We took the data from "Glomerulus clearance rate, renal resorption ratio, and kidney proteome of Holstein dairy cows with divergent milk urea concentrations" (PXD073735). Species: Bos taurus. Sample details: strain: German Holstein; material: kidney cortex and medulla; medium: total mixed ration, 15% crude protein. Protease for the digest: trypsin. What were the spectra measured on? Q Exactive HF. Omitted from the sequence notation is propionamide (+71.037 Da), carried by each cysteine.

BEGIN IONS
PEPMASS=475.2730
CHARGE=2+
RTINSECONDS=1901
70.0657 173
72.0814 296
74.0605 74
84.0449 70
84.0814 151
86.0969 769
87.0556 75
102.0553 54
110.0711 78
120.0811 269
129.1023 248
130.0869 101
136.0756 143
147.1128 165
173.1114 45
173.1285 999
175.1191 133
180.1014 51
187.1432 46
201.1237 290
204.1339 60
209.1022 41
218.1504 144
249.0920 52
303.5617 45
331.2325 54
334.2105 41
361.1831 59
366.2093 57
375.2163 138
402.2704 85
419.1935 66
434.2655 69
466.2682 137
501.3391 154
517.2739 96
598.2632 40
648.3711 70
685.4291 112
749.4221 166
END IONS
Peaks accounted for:
147.1128,y1 +K
218.1504,y2 +A
331.2325,y3 +I
402.2704,y4 +A
501.3391,y5 +V
648.3711,y6 +M[+15.9949]
749.4221,y7 +T
375.2163,y7²⁺
201.1237,b2 +SL
129.1023,y1-H2O
130.0869,y1-NH3
366.2093,y7-H2O²⁺
173.1285,a2
466.2682,p-H2O²⁺
249.0920,internal-TM[+15.9949]
419.1935,internal-TM[+15.9949]VA
72.0814,V immonium
74.0605,T immonium
84.0814,K-NH3 immonium
86.0969,L/I immonium
Potential peptides:
- SLTM[+15.9949]VAIAK	very high
PTMs: oxidation on M4; Formula: C41H76N10O13S; Theoretical neutral mass: 948.5314 Da; Error: +0.0 ppm; Explained intensity: 71%; Observed mass: 948.531 Da